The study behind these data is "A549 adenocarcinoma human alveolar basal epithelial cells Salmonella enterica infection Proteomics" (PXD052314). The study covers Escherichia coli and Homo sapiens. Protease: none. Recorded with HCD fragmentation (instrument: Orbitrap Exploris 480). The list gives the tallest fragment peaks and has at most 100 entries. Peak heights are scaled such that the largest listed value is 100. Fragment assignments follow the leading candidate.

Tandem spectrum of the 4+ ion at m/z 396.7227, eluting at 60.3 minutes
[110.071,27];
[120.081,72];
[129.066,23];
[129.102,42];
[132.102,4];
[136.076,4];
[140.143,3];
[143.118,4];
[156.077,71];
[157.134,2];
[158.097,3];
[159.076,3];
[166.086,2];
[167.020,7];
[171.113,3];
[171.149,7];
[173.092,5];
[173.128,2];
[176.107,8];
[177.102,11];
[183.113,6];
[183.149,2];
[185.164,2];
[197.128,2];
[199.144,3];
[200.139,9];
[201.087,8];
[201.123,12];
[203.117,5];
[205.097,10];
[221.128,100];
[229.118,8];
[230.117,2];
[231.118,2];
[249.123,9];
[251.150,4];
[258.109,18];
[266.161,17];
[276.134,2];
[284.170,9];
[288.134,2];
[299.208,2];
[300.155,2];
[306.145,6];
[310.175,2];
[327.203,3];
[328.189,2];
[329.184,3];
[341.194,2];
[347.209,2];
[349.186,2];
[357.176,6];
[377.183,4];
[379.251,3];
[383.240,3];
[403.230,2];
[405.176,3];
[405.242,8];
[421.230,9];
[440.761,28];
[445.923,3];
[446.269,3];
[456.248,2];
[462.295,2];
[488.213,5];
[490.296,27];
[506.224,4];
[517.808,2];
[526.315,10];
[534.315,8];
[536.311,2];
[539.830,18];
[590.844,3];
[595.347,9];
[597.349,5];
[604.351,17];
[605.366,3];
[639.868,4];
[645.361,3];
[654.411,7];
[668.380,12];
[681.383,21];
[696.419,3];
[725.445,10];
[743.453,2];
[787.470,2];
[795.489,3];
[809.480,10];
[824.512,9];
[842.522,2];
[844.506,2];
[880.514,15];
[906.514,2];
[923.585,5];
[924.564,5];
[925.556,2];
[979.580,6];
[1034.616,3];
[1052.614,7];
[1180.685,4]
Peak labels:
y1 156.08
y2 284.17
y3 421.23
y4 534.32
y5 681.38
y5++ 341.19
y6 809.48
y6++ 405.24
y7 880.51
y7++ 440.76
y8 979.58
y8++ 490.30
y8+++ 327.20
y9++ 539.83
y10++ 604.35
y11++ 639.87
y12++ 668.38
y12+++ 445.92
b2 249.12
b3 306.15
b4 377.18
b5 506.22
y2-H2O 266.16
y10-H2O++ 595.35
b3-H2O 288.13
b5-H2O 488.21
a2 221.13
a4 349.19
int. GA 129.07
int. VA-CO 143.12
int. VA 171.11
int. VV-CO 171.15
int. AE-CO 173.09
int. FG-CO 177.10
int. VV 199.14
int. AK 200.14
int. AE 201.09
int. EV-CO 201.12
int. FG 205.10
int. EV 229.12
int. LH 251.15
int. GAE 258.11
int. FGA 276.13
int. VAK 299.21
int. AEV 300.16
int. EVV-H2O 310.18
int. EVV 328.19
int. AKF 347.21
int. GAEV 357.18
int. FGAE 405.18
int. KFLH 526.32
H immonium 110.07
F immonium 120.08
Likeliest peptide: TFGAEVVAKFLHKH
Confidence: almost certain, 99%
Molecular formula: C75H114N20O18
Share of listed intensity explained: 77%
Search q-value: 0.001
Residues the ladder does not order: T1-F2